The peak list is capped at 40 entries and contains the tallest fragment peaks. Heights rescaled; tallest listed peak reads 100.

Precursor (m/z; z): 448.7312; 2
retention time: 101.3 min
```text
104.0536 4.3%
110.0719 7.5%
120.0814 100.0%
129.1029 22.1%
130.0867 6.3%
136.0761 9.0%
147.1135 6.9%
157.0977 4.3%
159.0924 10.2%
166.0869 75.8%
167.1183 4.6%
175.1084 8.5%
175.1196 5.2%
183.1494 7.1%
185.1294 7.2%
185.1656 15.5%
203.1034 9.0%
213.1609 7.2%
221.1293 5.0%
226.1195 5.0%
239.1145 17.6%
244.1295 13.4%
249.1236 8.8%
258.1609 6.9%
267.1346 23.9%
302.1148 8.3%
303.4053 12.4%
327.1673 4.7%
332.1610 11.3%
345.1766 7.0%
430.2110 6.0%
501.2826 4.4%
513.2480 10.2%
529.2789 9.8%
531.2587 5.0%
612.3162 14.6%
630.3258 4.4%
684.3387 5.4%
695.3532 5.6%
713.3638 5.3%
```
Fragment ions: 120.0814 is immonium F; 159.0924 is immonium W; 166.0869 is y1; 175.1084 is internal-TT-CO; 203.1034 is internal-TT; 226.1195 is b2-H2O; 244.1295 is b2; 249.1236 is y2-H2O; 267.1346 is y2; 302.1148 is internal-DW; 430.2110 is b3; 501.2826 is a4; 529.2789 is b4; 612.3162 is b5-H2O; 630.3258 is b5; 713.3638 is b6-H2O
Candidate sequences:
- KDWVTTF	98%
Mods: none; Formula: C43H61N9O12; Calculated mass: 895.4440 Da; Backbone bonds with an ion: 5 of 6; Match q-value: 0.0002; Precursor neutral mass: 895.448 Da; Cleavage: one end was not made by the enzyme; Residues the ladder does not order: K1-D2

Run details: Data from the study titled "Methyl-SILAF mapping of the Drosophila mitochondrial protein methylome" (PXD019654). The biological source of the sample is Drosophila melanogaster. Digestion protease: trypsin. Peptide fragmentation: HCD.